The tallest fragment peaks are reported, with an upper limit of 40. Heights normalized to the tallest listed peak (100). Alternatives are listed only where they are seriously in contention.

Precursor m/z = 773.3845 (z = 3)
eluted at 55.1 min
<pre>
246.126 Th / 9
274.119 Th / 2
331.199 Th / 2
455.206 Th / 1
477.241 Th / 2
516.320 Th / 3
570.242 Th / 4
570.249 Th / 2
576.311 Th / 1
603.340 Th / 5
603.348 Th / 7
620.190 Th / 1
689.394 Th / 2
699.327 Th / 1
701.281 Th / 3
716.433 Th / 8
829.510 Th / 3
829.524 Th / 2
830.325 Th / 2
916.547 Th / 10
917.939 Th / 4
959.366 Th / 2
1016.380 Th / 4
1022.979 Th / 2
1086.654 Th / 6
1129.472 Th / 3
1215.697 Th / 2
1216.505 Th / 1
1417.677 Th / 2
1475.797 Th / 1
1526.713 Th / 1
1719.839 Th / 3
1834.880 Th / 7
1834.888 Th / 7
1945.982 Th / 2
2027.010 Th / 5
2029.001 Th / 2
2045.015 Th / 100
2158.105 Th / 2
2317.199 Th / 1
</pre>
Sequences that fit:
#1 C[Carbamidomethyl]IPLDEDMEEGISLISGKPSK [very strong]
Mods: carbamidomethylation on C1
Formula: C98H164N24O36S2
Monoisotopic mass: 2317.1181 Da
Intensity explained: 79%
Bond coverage: 13 of 20
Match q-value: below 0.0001
From protein: Proline--tRNA ligase (proS, A0A3M7TMM7)
Residues: 462-482
Species: Chryseobacterium nematophagum
Precursor neutral mass: 2317.132 Da
Residues whose order the peaks leave open: P3-L4, E6-D7, M8-E9, G11-I12, G17-K18, P19-K21
Labelled peaks: 246.126 [a2]; 274.119 [b2]; 331.199 [y3]; 516.320 [y5]; 570.242 [PLDED internal]; 603.348 [y6]; 701.281 [PLDEDM internal]; 716.433 [y7]; 829.510 [y8]; 916.547 [y9]; 917.939 [y17^2+]; 1086.654 [y11]; 1215.697 [y12]; 1475.797 [y14]; 1719.839 [y16]; 1834.880 [y17]; 2027.010 [y19-18]; 2045.015 [y19]; 2158.105 [y20]

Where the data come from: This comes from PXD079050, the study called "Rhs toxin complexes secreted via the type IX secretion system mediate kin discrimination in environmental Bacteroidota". Source organism: Chryseobacterium nematophagum. Sample details: material: culture supernatant (secreted proteins); time: overnight culture; extract: TCA precipitation. Digestion: trypsin. Acquisition instrument: timsTOF HT.